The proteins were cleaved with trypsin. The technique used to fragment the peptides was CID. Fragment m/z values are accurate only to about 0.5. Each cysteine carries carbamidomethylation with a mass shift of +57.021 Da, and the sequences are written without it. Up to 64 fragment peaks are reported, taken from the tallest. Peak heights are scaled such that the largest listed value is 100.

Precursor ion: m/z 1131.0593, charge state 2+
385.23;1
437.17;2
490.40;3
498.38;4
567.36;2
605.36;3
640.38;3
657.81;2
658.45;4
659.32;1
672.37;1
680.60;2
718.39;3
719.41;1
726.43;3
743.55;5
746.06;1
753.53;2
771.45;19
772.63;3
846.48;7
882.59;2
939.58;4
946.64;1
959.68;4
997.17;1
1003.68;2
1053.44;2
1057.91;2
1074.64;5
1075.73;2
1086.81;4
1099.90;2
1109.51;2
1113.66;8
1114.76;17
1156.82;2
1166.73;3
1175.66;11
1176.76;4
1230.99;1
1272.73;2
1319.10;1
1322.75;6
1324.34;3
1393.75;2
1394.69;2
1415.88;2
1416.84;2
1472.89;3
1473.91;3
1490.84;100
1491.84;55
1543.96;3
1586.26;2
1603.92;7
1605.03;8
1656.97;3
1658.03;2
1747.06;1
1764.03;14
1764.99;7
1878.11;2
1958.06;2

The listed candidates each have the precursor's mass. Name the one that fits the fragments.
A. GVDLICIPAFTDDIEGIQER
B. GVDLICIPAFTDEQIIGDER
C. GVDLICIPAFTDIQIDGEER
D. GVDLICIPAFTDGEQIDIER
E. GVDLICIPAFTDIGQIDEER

Pick C, GVDLICIPAFTDIQIDGEER. Per candidate, the matched b and y ions number 18 for A, 18 for B, 25 for C, 18 for D and 21 for E.

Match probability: 99%
Matched peaks:
y4: 490.40
y5: 605.36
y6: 718.39
y7: 846.48
y8: 959.68
y9: 1074.64
y10: 1175.66
y11: 1322.75
y13: 1490.84
y14: 1603.92
y15: 1764.03
b5: 498.38
b6: 658.45
b7: 771.45
b9: 939.58
b10: 1086.81
b13: 1415.88
b14: 1543.96
b15: 1656.97
b18: 1958.06
y13-H2O: 1472.89
y13-NH3: 1473.91
b6-H2O: 640.38
b7-H2O: 753.53
a7: 743.55
b6 M+1: 659.32
y6 M+1: 719.41
b7 M+1: 772.63
y9 M+1: 1075.73
y10 M+1: 1176.76
b13 M+1: 1416.84
y13 M+1: 1491.84
y14 M+1: 1605.03
b15 M+1: 1658.03
y15 M+1: 1764.99